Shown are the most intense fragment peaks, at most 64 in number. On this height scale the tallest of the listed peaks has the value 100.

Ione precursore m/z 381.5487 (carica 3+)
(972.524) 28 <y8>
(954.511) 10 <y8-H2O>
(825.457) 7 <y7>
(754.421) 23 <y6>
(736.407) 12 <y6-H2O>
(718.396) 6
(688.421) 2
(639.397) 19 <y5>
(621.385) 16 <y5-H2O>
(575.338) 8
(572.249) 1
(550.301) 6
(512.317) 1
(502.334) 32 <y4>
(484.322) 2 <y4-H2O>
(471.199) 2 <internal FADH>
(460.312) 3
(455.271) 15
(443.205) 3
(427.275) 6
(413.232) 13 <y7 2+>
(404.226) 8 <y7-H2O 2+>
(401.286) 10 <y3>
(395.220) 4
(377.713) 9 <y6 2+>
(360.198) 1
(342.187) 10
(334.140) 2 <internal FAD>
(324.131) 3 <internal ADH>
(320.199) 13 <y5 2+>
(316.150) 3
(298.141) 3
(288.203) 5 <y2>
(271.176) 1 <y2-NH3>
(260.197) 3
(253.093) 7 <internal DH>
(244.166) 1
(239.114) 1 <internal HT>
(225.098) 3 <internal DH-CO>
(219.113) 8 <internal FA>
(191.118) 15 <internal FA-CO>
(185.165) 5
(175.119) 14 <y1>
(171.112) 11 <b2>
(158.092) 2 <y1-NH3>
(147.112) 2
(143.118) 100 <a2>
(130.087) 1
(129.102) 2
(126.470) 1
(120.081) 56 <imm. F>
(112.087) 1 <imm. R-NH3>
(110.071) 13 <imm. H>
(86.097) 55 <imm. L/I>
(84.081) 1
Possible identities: {"GIFADHTLLR": "99%"}
Theoretical neutral mass: 1141.6244 Da | Bonds covered: 8 of 9 | Source protein: MON2 protein (SMACR_03354, A0A8S8ZKV0) | Position in protein: 329-338 | Taxon: Sordaria macrospora

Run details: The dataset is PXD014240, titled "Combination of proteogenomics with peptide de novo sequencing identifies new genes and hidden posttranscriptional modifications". The sample material stems from Sordaria macrospora. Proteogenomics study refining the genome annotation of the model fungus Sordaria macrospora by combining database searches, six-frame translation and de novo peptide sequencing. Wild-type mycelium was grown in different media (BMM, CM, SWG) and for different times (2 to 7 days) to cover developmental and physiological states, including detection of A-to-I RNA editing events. Sample details: strain: R19027 (wild type); genotype: wild type; genome: PRJNA391581; material: mycelium; time: 7 days; medium: BMM liquid medium; method: trypsin digestion, pH 8. Enzymatic digestion was performed using trypsin.